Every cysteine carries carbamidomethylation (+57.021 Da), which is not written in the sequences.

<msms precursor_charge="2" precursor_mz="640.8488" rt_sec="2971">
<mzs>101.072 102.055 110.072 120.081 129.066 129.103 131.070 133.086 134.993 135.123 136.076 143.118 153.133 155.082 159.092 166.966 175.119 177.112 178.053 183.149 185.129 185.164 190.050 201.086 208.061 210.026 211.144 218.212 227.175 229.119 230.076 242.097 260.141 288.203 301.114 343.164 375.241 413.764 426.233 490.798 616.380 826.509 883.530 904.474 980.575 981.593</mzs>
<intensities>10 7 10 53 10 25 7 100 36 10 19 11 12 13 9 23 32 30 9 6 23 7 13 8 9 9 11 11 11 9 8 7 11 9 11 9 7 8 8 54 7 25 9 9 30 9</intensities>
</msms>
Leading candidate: AGGDPGPLQLLSR
Posterior probability: 98%
Theoretical neutral mass: 1279.6884 Da
Error: -4.2 ppm
Matched intensity: 28%
Bonds covered: 7 of 12
Protein's organism: Mus musculus
Peak identities:
mz,ion
101.072,a2
129.066,b2
175.119,y1
230.076,GGD internal
301.114,b4
375.241,y3
413.764,y7^2
490.798,y9^2
616.380,y5
826.509,y7
883.530,y8
980.575,y9

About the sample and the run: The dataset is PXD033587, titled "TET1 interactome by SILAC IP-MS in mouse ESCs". Sample: Mus musculus. Conditions of this sample: material: embryonic stem cells; silac mix: Tet1 FLAG IP (light) vs empty vector IP (heavy). enzyme=trypsin. Fragment spectra were generated by HCD and measured on LTQ Orbitrap Velos.